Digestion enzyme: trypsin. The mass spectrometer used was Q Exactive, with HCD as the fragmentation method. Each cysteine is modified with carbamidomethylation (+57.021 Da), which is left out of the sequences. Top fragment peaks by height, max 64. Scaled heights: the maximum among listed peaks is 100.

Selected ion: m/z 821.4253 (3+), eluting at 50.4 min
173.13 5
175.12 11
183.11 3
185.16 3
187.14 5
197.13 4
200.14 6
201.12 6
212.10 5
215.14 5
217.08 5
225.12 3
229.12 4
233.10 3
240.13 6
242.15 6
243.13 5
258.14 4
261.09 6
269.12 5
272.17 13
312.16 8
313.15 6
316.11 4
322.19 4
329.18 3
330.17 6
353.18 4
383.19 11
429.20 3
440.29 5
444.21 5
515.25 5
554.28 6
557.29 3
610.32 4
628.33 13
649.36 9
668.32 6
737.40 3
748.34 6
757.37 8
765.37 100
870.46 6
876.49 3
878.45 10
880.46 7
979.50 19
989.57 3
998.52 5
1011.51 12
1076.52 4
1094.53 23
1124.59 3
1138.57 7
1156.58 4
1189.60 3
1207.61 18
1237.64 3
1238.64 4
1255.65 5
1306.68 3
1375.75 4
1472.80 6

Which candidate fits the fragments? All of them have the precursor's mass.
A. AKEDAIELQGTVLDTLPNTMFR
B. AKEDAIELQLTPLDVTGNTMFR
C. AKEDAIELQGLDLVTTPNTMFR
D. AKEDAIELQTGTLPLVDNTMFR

Option A. Matched fragment ions of the b and y series: 21 for A, 12 for B, 14 for C and 14 for D.

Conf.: confident
Assignments: 173.13 -> internal TV-CO, 175.12 -> y1, 183.11 -> b2-NH3, 187.14 -> internal TL-CO, 197.13 -> internal TL-H2O, 200.14 -> b2, 201.12 -> internal TV, 212.10 -> internal PN, 215.14 -> internal TL, 217.08 -> internal DT, 225.12 -> internal IE-H2O, 229.12 -> internal LD, 233.10 -> internal TM, 240.13 -> internal KE-H2O, 242.15 -> internal LQ, 243.13 -> internal IE, 258.14 -> internal KE, 312.16 -> b3-NH3, 313.15 -> internal PNT, 316.11 -> internal EDA, 322.19 -> y2, 329.18 -> b3, 330.17 -> internal LDT, 383.19 -> y6++, 429.20 -> internal EDAI, 444.21 -> b4, 515.25 -> b5, 554.28 -> y4, 610.32 -> b6-H2O, 628.33 -> b6, 668.32 -> y5, 748.34 -> y6-NH3, 757.37 -> b7, 765.37 -> y6, 870.46 -> b8, 878.45 -> y7, 979.50 -> y8, 998.52 -> b9, 1076.52 -> y9-H2O, 1094.53 -> y9, 1138.57 -> b11-H2O, 1156.58 -> b11, 1189.60 -> y10-H2O, 1207.61 -> y10, 1237.64 -> b12-H2O, 1238.64 -> b12-H2O isotope, 1255.65 -> b12, 1306.68 -> y11